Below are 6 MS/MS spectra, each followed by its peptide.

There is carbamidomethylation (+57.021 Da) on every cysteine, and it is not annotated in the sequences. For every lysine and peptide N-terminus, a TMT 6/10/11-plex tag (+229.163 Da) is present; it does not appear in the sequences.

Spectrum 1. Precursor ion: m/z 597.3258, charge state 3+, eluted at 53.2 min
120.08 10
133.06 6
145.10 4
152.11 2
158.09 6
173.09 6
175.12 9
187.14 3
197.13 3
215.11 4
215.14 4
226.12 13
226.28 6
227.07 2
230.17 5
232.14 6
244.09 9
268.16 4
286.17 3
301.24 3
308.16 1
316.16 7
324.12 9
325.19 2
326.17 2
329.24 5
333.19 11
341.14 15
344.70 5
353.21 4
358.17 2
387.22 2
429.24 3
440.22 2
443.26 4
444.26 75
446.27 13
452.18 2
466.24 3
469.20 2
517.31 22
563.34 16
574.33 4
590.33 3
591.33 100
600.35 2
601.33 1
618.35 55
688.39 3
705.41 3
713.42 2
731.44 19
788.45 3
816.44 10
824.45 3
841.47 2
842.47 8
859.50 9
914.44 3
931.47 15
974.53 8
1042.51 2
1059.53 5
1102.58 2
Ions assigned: 175.12 y1+ +R; 232.14 y2+ +G; 333.19 y3+ +T; 446.27 y4+ +L; 517.31 y5+ +A; 618.35 y6+ +T; 731.44 y7+ +L; 859.50 y8+ +Q; 974.53 y9+ +D; 1102.58 y10+ +Q; 329.24 b1+ +V; 444.26 b2+ +D; 591.33 b3+ +F; 688.39 b4+ +P; 816.44 b5+ +Q; 931.47 b6+ +D; 1059.53 b7+ +Q; 158.09 y1-NH3+; 215.11 y2-NH3+; 316.16 y3-NH3+; 429.24 y4-NH3+; 600.35 y6-H2O+; 601.33 y6-NH3+; 713.42 y7-H2O+; 842.47 y8-NH3+; 914.44 b6-NH3+; 1042.51 b7-NH3+; 301.24 a1+; 563.34 a3+; 788.45 a5+; 145.10 int TA-CO; 173.09 int TA; 187.14 int LT-CO; 197.13 int LT-H2O; 215.14 int LT; 226.12 int PQ; 244.09 int QD; 268.16 int LTA-H2O; 286.17 int LTA; 341.14 int PQD; 387.22 int TALT; 469.20 int PQDQ; 120.08 Imm-F; 230.17 cleaved tag
Sequence: VDFPQDQLTALTGR (confident)
Modified residues: only the fixed ones
Calculated monoisotopic mass: 1788.9573 Da
Protein's organism: Homo sapiens

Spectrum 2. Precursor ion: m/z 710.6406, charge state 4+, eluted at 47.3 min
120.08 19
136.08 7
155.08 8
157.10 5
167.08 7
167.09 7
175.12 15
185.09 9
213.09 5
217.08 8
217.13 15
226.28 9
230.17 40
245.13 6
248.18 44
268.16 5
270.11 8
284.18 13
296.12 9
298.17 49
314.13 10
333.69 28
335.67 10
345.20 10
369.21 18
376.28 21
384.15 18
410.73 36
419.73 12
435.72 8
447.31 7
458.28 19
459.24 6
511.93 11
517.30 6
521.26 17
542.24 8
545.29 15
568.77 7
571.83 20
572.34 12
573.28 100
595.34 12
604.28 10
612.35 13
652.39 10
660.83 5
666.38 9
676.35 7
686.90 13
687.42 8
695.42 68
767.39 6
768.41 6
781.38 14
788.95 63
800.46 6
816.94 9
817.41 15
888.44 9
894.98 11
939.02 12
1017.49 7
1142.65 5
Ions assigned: 175.12 y1+ +R; 517.30 y5+; 788.95 y12++; 894.98 y14++ +PD; 345.20 b1+ +D; 458.28 b2+ +L; 595.34 b3+ +H; 298.17 b3++; 666.38 b4+ +A; 333.69 b4++; 369.21 b5++ +A; 419.73 b6++ +T; 410.73 b6-H2O++; 120.08 Imm-F; 230.17 cleaved tag
Sequence: DLHAATVNPDPSLKEFEGATLR (fairly confident)
Modified residues: only the fixed ones
Calculated monoisotopic mass: 2838.5282 Da
Protein's organism: Homo sapiens

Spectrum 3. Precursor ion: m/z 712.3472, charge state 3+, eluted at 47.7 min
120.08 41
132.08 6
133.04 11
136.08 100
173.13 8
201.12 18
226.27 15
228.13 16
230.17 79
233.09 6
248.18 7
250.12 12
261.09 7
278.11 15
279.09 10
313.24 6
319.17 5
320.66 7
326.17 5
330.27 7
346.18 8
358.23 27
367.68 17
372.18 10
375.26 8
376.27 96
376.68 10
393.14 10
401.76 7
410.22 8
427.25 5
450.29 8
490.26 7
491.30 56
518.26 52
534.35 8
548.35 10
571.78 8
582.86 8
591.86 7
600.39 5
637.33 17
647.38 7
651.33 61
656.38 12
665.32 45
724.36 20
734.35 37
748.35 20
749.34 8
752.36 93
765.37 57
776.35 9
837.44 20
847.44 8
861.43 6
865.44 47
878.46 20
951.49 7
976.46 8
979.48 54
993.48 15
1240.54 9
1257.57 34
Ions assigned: 376.27 y1+ +K; 491.30 y2+ +D; 651.33 y3+ +C; 326.17 y3++; 765.37 y4+ +N; 878.46 y5+ +L; 993.48 y6+ +D; 358.23 b1+ +Q; 518.26 b2+ +C; 665.32 b3+ +F; 752.36 b4+ +S; 865.44 b5+ +L; 979.48 b6+ +N; 1257.57 b8+ +YD; 748.35 y4-NH3+; 861.43 y5-NH3+; 976.46 y6-NH3+; 734.35 b4-H2O+; 1240.54 b8-NH3+; 490.26 a2+; 637.33 a3+; 724.36 a4+; 837.44 a5+; 951.49 a6+; 173.13 int SL-CO; 201.12 int SL; 228.13 int LN; 250.12 int NY-CO; 278.11 int NY; 279.09 int YD; 393.14 int NYD; 120.08 Imm-F; 133.04 Imm-C(cam); 136.08 Imm-Y; 230.17 cleaved tag
Sequence: QCFSLNYDLNCDK (confident)
Modified residues: only the fixed ones
Calculated monoisotopic mass: 2134.0229 Da
Protein's organism: Homo sapiens

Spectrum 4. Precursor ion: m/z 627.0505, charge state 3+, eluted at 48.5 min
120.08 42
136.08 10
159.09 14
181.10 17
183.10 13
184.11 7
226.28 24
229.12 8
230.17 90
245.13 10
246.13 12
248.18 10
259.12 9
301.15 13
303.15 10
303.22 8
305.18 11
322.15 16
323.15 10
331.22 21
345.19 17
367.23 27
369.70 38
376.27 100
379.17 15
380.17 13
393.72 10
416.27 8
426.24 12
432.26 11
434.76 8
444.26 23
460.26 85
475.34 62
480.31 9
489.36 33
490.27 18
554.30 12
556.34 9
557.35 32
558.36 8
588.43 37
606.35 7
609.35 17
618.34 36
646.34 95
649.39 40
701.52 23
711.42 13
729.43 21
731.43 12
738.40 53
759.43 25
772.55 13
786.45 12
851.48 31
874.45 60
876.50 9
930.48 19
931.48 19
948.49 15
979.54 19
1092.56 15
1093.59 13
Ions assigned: 376.27 y1+ +K; 475.34 y2+ +V; 588.43 y3+ +I; 701.52 y4+ +L; 772.55 y5+ +A; 367.23 b1+ +H; 480.31 b2+ +I; 609.35 b3+ +E; 305.18 b3++; 738.40 b4+ +E; 369.70 b4++; 851.48 b5+ +L; 426.24 b5++; 979.54 b6+ +Q; 490.27 b6++; 554.30 b7++ +Q; 230.17 cleaved tag
Sequence: HIEELQQALIVK (confident)
Modified residues: only the fixed ones
Calculated monoisotopic mass: 1878.1344 Da
Protein's organism: Homo sapiens

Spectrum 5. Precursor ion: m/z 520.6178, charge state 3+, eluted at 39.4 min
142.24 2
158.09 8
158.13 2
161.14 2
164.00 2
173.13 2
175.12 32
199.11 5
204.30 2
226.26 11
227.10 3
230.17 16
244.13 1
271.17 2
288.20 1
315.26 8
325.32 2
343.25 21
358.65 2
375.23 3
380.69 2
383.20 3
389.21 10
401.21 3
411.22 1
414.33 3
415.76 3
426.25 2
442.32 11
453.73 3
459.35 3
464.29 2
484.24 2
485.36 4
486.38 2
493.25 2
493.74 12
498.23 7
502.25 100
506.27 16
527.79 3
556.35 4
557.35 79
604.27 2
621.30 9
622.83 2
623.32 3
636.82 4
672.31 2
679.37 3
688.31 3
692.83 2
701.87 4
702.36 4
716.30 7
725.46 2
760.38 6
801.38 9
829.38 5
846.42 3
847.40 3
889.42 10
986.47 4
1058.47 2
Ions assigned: 175.12 y1+ +R; 288.20 y2+ +L; 375.23 y3+ +S; 506.27 y4+ +M; 621.30 y5+ +D; 389.21 y6++ +R; 453.73 y7++ +E; 502.25 y8++ +P; 343.25 b1+ +L; 442.32 b2+ +V; 557.35 b3+ +D; 527.79 b7++; 636.82 b9++ +MS; 158.09 y1-NH3+; 271.17 y2-NH3+; 604.27 y5-NH3+; 760.38 y6-NH3+; 380.69 y6-NH3++; 889.42 y7-NH3+; 986.47 y8-NH3+; 493.25 y8-H2O++; 493.74 y8-NH3++; 315.26 a1+; 414.33 a2+; 199.11 int PE-CO; 227.10 int PE; 383.20 int PER; 498.23 int DPER; 716.30 int PERDMS; 230.17 cleaved tag
Sequence: LVDPERDMSLR (confident)
Modified residues: only the fixed ones
Calculated monoisotopic mass: 1558.8340 Da
Protein's organism: Homo sapiens

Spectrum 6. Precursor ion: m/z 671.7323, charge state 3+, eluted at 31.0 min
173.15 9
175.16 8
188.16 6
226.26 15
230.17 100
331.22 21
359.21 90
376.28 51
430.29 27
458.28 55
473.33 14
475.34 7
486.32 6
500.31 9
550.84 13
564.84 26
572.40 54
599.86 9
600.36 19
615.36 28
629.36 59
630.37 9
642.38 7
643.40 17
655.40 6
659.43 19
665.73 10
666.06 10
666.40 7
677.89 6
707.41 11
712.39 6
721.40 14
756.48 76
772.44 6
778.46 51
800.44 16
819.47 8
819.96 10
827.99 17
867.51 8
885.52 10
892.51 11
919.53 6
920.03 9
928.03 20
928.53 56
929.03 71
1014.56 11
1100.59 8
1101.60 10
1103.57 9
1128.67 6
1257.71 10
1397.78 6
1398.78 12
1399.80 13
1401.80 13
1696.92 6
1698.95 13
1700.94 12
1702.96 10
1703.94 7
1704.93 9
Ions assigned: 376.28 y1+ +K; 475.34 y2+ +V; 572.40 y3+ +P; 659.43 y4+ +S; 756.48 y5+ +P; 885.52 y6+ +E; 1014.56 y7+ +E; 778.46 y10++ +PSK; 827.99 y11++ +V; 359.21 b1+ +E; 458.28 b2+ +V; 500.31 b5++ +PSK; 1128.67 b6+ +E; 564.84 b6++; 1257.71 b7+ +E; 629.36 b7++; 677.89 b8++ +P; 721.40 b9++ +S; 819.47 b11++ +PV; 867.51 y6-H2O+; 712.39 b9-H2O++; 331.22 a1+; 430.29 a2+; 666.06 parent-NH3+++; 800.44 int PSKEE; 230.17 cleaved tag; 819.96 b11++ 13C
Sequence: EVPSKEEPSPVK (confident)
Modified residues: only the fixed ones
Calculated monoisotopic mass: 2012.1762 Da
Protein's organism: Homo sapiens

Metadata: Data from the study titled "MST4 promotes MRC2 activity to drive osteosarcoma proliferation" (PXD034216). Biological source: Homo sapiens. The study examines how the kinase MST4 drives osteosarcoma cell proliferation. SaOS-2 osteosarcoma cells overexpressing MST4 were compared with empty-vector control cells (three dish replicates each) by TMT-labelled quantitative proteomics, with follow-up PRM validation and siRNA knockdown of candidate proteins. Sample conditions: strain: SaOS-2; material: osteosarcoma cells; tmt mix: MST4 overexpression and empty vector control, three replicates each. The proteins were cleaved with trypsin. The instrument in this experiment was Orbitrap Fusion; ions were fragmented by HCD.